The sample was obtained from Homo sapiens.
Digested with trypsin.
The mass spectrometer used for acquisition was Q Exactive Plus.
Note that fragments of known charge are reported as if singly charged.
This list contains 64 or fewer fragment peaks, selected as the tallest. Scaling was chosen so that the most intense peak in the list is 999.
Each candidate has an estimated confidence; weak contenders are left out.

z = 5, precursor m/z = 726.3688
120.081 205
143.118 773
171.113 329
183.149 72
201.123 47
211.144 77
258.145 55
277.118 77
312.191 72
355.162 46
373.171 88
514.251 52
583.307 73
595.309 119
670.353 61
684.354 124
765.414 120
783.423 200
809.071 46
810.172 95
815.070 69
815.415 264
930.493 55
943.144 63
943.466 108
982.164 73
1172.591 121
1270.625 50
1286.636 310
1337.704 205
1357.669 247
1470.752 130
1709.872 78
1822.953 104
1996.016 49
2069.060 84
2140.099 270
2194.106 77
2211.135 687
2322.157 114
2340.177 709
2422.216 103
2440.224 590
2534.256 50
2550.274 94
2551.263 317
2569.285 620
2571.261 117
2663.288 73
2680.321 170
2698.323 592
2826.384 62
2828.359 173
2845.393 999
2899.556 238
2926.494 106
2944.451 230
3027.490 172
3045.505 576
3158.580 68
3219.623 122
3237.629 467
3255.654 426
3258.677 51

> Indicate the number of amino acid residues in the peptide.
35 residues long.

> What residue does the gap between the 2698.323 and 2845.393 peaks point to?
The two peaks differ by 147.070; this matches phenylalanine (F), residue mass 147.068.

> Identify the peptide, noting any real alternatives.
1. GISDPLTVFEQTEAAAREEILANGGSLSHHHGVGK	secure

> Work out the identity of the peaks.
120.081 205 imm. F
143.118 773 a2
171.113 329 b2
183.149 72 internal PL-CO
201.123 47 internal IS
211.144 77 internal PL
258.145 55 b3
277.118 77 internal FE
312.191 72 internal PLT
355.162 46 b4-H2O
373.171 88 b4
514.251 52 ?
583.307 73 b6
595.309 119 ?
670.353 61 ?
684.354 124 b7
765.414 120 b8-H2O
783.423 200 b8
809.071 46 ?
810.172 95 ?
815.070 69 ?
815.415 264 ?
930.493 55 b9
943.144 63 ?
943.466 108 ?
982.164 73 y28^3
1172.591 121 y12
1270.625 50 b12-H2O
1286.636 310 y13
1337.704 205 ?
1357.669 247 y14
1470.752 130 y15
1709.872 78 ?
1822.953 104 ?
1996.016 49 ?
2069.060 84 y20
2140.099 270 y21
2194.106 77 y22-NH3
2211.135 687 y22
2322.157 114 y23-H2O
2340.177 709 y23
2422.216 103 ?
2440.224 590 ?
2534.256 50 ?
2550.274 94 ?
2551.263 317 y25-H2O
2569.285 620 y25
2571.261 117 ?
2663.288 73 ?
2680.321 170 y26-H2O
2698.323 592 y26
2826.384 62 ?
2828.359 173 y27-NH3
2845.393 999 y27
2899.556 238 ?
2926.494 106 ?
2944.451 230 y28
3027.490 172 y29-H2O
3045.505 576 y29
3158.580 68 y30
3219.623 122 ?
3237.629 467 y31-H2O
3255.654 426 y31
3258.677 51 ?

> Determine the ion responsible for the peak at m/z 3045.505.
The ion y29 gives the peak at m/z 3045.505; it corresponds to the last 29 residues (TVFEQTEAAAREEILANGGSLSHHHGVGK), charge 1+.

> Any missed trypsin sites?
1 (after R17).

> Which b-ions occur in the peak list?
b2, b3, b4, b6, b7, b8 and b9.

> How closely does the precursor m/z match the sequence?
Computed m/z 726.3688, giving 0.0 ppm error.